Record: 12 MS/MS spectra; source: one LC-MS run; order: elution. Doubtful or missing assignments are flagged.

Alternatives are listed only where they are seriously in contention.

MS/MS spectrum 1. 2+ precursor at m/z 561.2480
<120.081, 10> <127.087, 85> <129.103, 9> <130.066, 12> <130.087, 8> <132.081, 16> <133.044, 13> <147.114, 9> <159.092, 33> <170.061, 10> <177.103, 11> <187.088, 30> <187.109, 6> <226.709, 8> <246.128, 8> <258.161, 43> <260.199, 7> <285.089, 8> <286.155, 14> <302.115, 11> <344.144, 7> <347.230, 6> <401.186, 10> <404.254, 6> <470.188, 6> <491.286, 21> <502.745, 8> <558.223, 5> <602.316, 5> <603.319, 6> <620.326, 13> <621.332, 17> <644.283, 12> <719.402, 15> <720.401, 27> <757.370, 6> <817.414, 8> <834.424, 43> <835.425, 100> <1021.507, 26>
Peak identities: 147.114 -> y1, 644.283 -> y5, 757.370 -> y6, 129.103 -> y1-H2O, 130.087 -> y1-NH3, 187.088 -> b2-H2O, 177.103 -> a2, 120.081 -> Imm-F, 133.044 -> Imm-C(cam)
Interpretation: GFC(+57.02)IMDNHK
Estimated probability: 70%
Neutral mass: 1120.481 Da

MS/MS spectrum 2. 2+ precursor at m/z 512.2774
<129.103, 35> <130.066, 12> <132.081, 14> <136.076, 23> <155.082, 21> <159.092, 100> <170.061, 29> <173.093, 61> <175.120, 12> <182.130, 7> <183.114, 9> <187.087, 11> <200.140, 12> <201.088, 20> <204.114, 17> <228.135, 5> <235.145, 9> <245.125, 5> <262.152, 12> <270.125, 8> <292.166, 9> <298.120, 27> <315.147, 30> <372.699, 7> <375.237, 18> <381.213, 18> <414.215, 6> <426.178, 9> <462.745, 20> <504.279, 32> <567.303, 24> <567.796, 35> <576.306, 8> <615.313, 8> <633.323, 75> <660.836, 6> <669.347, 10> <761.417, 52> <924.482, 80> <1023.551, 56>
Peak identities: 175.120 -> y1, 262.152 -> y2, 375.237 -> y3, 504.279 -> y4, 633.323 -> y5, 761.417 -> y6, 381.213 -> y6++, 924.482 -> y7, 462.745 -> y7++, 615.313 -> y5-H2O, 372.699 -> b6-H2O++, 235.145 -> a2, 1023.551 -> prec, 136.076 -> Imm-Y
Interpretation: VYKEEISR
Estimated probability: 99%
Elemental formula: C45H74N12O15
Neutral mass: 1022.540 Da
Peptide ends: one end was not made by the enzyme

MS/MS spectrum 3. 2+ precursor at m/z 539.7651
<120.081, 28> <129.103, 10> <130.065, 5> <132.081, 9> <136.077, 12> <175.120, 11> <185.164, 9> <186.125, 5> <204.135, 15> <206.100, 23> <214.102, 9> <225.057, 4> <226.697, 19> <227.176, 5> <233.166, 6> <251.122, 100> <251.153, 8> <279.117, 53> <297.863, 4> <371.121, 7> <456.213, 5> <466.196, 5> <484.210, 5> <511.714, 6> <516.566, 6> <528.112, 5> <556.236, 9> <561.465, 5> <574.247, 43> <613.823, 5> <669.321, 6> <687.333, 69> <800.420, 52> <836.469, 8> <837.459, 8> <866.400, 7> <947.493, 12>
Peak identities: 204.135 -> y2, 574.247 -> y6, 687.333 -> y7, 800.420 -> y8, 947.493 -> y9, 279.117 -> b2, 129.103 -> y1-H2O, 186.125 -> y2-H2O, 556.236 -> y6-H2O, 669.321 -> y7-H2O, 251.122 -> a2, 227.176 -> internal IL, 371.121 -> internal S(-18.01)DGE, 120.081 -> Imm-F
Interpretation: MFILS(-18.01)DGEGK
Estimated probability: 35%
Also possible: MFILSD(-18.01)GEGK, probability 30%; MFILSDGE(-18.01)GK, probability 20%
Same sequence; the site is what is uncertain.
Neutral mass: 1077.516 Da

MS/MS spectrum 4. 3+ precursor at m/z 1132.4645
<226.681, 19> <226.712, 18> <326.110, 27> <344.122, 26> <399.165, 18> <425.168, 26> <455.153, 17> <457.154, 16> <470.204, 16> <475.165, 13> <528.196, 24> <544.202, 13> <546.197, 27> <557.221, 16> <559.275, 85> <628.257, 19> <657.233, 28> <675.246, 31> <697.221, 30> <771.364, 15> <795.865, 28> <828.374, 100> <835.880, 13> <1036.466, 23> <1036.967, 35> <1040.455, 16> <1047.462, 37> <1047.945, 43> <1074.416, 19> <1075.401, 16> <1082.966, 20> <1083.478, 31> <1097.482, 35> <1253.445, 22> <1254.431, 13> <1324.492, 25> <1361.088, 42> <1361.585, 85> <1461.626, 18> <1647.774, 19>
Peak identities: no ion series assigned
Interpretation: no peptide assigned
Neutral mass: 3394.372 Da

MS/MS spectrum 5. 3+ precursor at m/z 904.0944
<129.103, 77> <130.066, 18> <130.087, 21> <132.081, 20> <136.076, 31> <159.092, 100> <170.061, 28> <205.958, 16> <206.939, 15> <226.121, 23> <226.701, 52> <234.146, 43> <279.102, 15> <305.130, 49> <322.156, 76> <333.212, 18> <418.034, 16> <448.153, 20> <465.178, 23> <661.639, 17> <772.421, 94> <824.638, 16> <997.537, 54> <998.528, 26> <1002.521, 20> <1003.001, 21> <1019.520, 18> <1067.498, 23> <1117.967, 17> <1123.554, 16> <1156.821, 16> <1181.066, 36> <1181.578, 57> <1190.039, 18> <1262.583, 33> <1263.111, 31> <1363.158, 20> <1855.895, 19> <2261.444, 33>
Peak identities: 234.146 -> y2, 333.212 -> y3, 772.421 -> y7, 997.537 -> y9, 1123.554 -> y19++, 1181.066 -> y20++, 465.178 -> b3, 129.103 -> y1-H2O, 130.087 -> y1-NH3, 322.156 -> a2, 226.121 -> internal PQ, 136.076 -> Imm-Y, 159.092 -> Imm-W, 1181.578 -> y20++ isotope
Interpretation: WYDLEYSNEYSLKPQPQDVVSK with a sodium ion in place of a proton (+21.982 Da) (unlocalised)
Estimated probability: 40%
Neutral mass: 2709.261 Da

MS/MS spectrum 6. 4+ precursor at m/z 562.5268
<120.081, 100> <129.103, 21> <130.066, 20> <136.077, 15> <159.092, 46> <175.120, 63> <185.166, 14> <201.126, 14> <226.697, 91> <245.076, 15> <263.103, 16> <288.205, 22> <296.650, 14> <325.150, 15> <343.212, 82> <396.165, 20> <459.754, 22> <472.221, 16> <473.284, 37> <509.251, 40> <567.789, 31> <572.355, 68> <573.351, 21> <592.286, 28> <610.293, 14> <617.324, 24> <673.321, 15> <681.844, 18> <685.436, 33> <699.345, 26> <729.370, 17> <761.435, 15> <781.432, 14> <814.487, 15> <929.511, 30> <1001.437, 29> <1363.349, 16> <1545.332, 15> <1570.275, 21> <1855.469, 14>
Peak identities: 175.120 -> y1, 288.205 -> y2, 781.432 -> y6, 459.754 -> y7++, 567.789 -> y9++, 617.324 -> y10++, 681.844 -> y11++, 325.150 -> b3, 472.221 -> b4, 699.345 -> b6, 120.081 -> Imm-F, 159.092 -> Imm-W
Interpretation: QVD(-18.01)FLNWEVTDHNLHELR
Estimated probability: 70%
Also possible: QVDFLNWE(-18.01)VTDHNLHELR, probability 5%
Same sequence; the site is what is uncertain.
Neutral mass: 2246.078 Da

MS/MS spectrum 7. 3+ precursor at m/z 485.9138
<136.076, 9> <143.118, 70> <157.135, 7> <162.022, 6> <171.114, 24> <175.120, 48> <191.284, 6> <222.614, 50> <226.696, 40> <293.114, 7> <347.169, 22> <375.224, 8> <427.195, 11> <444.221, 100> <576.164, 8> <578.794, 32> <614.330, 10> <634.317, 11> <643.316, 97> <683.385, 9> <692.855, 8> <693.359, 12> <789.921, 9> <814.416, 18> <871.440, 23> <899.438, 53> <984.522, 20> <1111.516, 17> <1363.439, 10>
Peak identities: 175.120 -> y1, 347.169 -> y3, 444.221 -> y4, 222.614 -> y4++, 614.330 -> y6, 643.316 -> y11++, 692.855 -> y12++, 171.114 -> b2, 899.438 -> b8, 427.195 -> y4-NH3, 634.317 -> y11-H2O++, 693.359 -> b6-H2O, 143.118 -> a2, 871.440 -> a8, 136.076 -> Imm-Y
Interpretation: AVEYLLMGIPGDR, carrying a sodium ion in place of a proton (+21.982 Da) at an undetermined site
Estimated probability: 90%
Neutral mass: 1454.720 Da

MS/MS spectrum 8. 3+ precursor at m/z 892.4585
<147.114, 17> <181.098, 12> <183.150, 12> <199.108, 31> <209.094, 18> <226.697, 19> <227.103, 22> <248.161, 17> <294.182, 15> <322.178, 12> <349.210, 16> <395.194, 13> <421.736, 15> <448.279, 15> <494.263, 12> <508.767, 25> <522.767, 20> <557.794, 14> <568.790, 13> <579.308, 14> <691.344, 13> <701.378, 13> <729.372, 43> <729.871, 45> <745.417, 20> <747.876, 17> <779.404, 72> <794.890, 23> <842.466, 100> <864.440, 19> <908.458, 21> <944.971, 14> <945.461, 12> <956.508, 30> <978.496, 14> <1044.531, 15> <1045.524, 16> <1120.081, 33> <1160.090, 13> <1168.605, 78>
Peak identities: no ion series assigned
Interpretation: no reliable match
Neutral mass: 2674.354 Da

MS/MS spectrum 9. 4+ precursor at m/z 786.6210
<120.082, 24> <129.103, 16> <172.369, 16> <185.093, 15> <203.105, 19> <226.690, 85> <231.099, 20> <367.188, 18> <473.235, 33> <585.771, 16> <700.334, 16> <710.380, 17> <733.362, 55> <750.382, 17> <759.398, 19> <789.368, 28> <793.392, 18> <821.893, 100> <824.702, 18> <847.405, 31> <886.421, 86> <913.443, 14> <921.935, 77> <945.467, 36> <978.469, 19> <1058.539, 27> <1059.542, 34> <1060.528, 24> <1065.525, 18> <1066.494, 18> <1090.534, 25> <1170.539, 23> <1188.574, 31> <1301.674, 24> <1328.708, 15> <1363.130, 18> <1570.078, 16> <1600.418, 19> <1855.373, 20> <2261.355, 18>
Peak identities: no ion series assigned
Interpretation: no reliable match
Neutral mass: 3142.455 Da

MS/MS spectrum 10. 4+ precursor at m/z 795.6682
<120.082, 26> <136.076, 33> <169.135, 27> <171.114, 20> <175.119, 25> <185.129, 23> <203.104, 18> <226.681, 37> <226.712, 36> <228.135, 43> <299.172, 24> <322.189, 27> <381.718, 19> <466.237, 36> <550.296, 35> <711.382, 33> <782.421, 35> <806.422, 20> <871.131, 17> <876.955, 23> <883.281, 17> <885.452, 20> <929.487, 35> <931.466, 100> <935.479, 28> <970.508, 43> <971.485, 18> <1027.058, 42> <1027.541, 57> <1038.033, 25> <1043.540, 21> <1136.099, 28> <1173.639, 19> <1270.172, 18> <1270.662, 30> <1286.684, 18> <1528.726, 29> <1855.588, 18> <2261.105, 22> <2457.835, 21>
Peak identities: no ion series assigned
Interpretation: no reliable match
Neutral mass: 3178.644 Da

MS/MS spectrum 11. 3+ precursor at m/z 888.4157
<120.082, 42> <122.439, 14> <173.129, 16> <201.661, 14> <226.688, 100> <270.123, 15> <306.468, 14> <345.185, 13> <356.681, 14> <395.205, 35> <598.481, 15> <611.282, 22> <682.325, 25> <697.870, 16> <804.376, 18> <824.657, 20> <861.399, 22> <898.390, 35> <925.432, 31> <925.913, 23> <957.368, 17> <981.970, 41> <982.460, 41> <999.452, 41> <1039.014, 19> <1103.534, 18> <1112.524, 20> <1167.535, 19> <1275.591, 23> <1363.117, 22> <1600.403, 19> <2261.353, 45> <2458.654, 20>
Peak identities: 395.205 -> y3, 611.282 -> y5, 682.325 -> y6, 898.390 -> y8, 999.452 -> y9, 1112.524 -> y10, 925.432 -> y16++, 981.970 -> y17++, 1167.535 -> y20++, 1275.591 -> y22++, 173.129 -> a2, 120.082 -> Imm-F
Interpretation: LSEEEILENPDLFLTSEATDYGR and a sodium ion in place of a proton (+21.982 Da), position not fixed by the fragments
Estimated probability: 40%
Neutral mass: 2662.225 Da

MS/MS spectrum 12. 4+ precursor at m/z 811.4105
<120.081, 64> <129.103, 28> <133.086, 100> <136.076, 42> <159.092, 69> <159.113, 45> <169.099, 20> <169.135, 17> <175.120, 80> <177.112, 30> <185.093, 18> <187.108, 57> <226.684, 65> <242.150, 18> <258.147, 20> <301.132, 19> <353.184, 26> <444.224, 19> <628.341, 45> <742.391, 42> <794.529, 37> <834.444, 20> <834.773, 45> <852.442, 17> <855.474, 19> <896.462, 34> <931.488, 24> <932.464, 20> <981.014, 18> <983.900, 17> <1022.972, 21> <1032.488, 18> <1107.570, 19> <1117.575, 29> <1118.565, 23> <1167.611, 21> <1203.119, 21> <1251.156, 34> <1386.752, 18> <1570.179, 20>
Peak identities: 175.120 -> y1, 628.341 -> y6, 742.391 -> y7, 855.474 -> y8, 931.488 -> y18++, 981.014 -> y19++, 1117.575 -> y21++, 1251.156 -> y24++, 187.108 -> b2, 258.147 -> b3, 444.224 -> b4, 169.099 -> b2-H2O, 159.113 -> a2, 185.093 -> internal PS, 242.150 -> internal VAA, 301.132 -> internal WN, 353.184 -> internal PSPA, 159.092 -> Imm-W
Interpretation: SVAWNPSPAVC(+57.02)LVAAAVEDSVLLLNPALGDR + a calcium ion in place of two protons (+37.947 Da) (site open)
Estimated probability: 40%
Neutral mass: 3241.613 Da

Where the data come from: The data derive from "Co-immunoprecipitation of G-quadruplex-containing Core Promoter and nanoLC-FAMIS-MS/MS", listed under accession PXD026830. organism=Homo sapiens. The study asks how G-quadruplex structures in core promoter DNA influence transcription by identifying nuclear proteins that bind a biotin-labeled G4-forming core promoter DNA. Pull-downs with HEK293T nuclear extract were done with or without the G4-stabilizing ligand TMPyP4 (20 µM). Conditions of this sample: strain: HEK293T; material: nuclear extract; extract: pull-down with biotinylated G4-containing core promoter DNA; treatment: vehicle (DMSO). The proteins had been digested by trypsin. Acquisition details: instrument Orbitrap Exploris 480, fragmentation HCD.